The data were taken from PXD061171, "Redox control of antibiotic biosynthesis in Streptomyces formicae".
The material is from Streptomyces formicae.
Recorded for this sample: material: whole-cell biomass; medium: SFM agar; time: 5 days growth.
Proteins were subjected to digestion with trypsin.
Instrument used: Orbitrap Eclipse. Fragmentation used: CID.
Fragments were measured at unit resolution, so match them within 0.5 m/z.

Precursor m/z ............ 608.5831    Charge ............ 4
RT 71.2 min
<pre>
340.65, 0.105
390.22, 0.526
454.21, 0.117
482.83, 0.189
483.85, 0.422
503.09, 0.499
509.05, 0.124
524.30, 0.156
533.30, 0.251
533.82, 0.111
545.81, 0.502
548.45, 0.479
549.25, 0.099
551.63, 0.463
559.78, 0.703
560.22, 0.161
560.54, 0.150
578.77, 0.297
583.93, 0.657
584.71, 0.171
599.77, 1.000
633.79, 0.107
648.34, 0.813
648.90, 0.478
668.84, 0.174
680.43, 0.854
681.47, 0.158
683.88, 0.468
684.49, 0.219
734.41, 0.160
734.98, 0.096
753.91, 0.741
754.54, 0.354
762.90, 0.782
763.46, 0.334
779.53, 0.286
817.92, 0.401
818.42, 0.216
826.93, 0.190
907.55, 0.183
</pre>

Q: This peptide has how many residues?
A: A total of 16 residues.

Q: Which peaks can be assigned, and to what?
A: b3 at 680.43, y8^2 at 648.34, y11^2 at 762.90, y7^2 at 583.93, y6^2 at 548.45, y9^2 at 683.88, b2 or y12^3 at 551.63, b4 at 779.53, b2-H2O or b7^2 at 533.30, y12^2 at 826.93, b5 at 907.55, b10^2 at 668.84, y10^2 at 734.41, b3 13C at 681.47, y11^3 at 509.05, b9^2 at 633.79

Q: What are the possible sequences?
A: [+304.2071]-FVEVQGTAEAEPFDRK[+304.2071] [almost certain, 99%]

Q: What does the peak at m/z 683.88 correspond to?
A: At m/z 683.88: y9^2, corresponding to the last 9 residues (AEAEPFDRK), charge 2+.

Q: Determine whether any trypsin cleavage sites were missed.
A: 1: after R15.